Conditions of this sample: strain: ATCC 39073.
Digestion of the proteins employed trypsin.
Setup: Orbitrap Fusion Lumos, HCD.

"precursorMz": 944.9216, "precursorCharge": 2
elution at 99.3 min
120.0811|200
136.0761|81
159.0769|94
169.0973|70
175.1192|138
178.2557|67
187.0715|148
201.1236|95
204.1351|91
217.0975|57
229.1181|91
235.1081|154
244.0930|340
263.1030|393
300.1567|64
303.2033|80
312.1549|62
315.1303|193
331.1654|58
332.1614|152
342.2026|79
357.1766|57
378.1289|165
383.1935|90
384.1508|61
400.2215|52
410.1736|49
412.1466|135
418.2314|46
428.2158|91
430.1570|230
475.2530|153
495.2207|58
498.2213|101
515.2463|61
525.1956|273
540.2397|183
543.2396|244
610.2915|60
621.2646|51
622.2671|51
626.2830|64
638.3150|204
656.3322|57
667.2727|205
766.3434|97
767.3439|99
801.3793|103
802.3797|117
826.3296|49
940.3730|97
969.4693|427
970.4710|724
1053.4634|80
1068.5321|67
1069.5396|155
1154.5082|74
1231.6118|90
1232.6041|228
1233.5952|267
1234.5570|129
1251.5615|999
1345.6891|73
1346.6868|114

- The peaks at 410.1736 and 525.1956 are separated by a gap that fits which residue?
  Observed difference: 115.0220. Matching residue: aspartate (D). Residue mass: 115.0269.

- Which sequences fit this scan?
  FDFDIPTLNNGDSYDR (very strong, 99%)

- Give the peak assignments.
  - F immonium, 120.0811
- Y immonium, 136.0761
- y1, 175.1192
- a2, 235.1081
- b2, 263.1030
- int DFD, 378.1289
- b3, 410.1736
- b4, 525.1956
- y4, 540.2397
- y11²⁺, 626.2830
- y7, 826.3296
- y8, 940.3730
- y9, 1053.4634
- y10, 1154.5082
- b11, 1234.5570
- y11, 1251.5615
Likely interfering peptide: DAGADLIYVPAYYGDVGK, charge 2, m/z 943.96; its peaks: b2 187.0715, y2 204.1351, b3 244.0930, y3 303.2033, b4 315.1303, y4 418.2314, b5 430.1570, y5 475.2530, b6 543.2396, y6 638.3150, y7 801.3793, y9 969.4693, y10 1068.5321